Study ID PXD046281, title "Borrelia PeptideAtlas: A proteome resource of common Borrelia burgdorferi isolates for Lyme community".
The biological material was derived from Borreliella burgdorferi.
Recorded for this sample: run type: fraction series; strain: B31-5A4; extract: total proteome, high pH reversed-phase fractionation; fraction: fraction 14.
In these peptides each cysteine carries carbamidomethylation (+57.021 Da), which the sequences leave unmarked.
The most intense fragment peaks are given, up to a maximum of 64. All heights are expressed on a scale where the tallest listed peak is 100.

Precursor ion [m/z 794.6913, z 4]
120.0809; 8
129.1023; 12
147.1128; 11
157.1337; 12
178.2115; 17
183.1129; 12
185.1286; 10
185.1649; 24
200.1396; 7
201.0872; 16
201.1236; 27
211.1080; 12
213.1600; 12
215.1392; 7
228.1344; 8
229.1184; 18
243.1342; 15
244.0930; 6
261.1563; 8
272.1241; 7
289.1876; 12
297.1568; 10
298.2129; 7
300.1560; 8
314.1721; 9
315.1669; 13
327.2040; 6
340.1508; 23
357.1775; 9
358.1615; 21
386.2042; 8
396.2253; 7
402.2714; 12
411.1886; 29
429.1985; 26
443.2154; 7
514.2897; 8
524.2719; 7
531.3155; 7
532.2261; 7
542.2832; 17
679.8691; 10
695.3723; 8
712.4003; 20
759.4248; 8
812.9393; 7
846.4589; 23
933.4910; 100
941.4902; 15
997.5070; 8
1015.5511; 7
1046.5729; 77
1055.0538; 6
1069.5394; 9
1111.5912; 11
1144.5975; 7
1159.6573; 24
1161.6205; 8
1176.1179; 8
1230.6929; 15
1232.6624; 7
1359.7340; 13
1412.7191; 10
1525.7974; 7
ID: unidentified